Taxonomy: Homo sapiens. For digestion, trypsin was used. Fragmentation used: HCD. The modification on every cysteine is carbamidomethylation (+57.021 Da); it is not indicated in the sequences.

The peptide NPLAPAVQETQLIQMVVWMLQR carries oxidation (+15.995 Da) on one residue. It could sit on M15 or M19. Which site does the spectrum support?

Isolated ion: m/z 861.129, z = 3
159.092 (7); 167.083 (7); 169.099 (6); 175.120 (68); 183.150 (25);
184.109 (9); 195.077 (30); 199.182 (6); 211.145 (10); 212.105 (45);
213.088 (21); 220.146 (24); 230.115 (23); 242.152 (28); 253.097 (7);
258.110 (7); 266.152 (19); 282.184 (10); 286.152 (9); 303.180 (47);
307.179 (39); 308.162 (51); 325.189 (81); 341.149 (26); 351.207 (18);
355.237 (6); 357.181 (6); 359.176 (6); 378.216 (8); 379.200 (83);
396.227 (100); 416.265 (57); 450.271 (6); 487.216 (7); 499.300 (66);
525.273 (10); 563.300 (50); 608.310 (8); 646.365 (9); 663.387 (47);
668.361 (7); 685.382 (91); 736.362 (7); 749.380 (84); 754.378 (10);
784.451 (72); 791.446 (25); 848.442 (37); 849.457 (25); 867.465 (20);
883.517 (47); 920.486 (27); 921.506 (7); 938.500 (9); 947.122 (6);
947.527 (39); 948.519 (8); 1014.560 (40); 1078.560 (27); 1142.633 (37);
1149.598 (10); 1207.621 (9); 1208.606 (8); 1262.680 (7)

Supporting ion data: y4+ at 563.300, y5+ at 749.380 and y7+ at 947.527. Fit: M19, not M15. The peptide is NPLAPAVQETQLIQMVVWM(ox)LQR, with the modification on M19.

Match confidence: secure, 99%
Annotation:
- Imm-W, 159.092
- int. AP, 169.099
- y1+, 175.120
- int. PL-CO, 183.150
- a2+, 184.109
- b2-NH3+, 195.077
- int. PL, 211.145
- b2+, 212.105
- int. TQ, 230.115
- int. QL, 242.152
- int. QE, 258.110
- int. PLA, 282.184
- y2-NH3+, 286.152
- y2+, 303.180
- b3-H2O+, 307.179
- b3-NH3+, 308.162
- b3+, 325.189
- int. QLI, 355.237
- int. VQE, 357.181
- int. QMV, 359.176
- b4-H2O+, 378.216
- b4-NH3+, 379.200
- b4+, 396.227
- y3+, 416.265
- int. PLAPA, 450.271
- int. QETQ, 487.216
- y4-CH4SO+, 499.300
- int. PAVQE, 525.273
- y4+, 563.300
- b7-NH3+, 646.365
- b7+, 663.387
- y5-CH4SO+, 685.382
- y5+, 749.380
- y6-CH4SO+, 784.451
- b8+, 791.446
- y6+, 848.442
- y7-CH4SO+, 883.517
- b9+, 920.486
- y7+, 947.527
- y8-CH4SO+, 1014.560
- y8+, 1078.560
- b11+, 1149.598
- b12+, 1262.680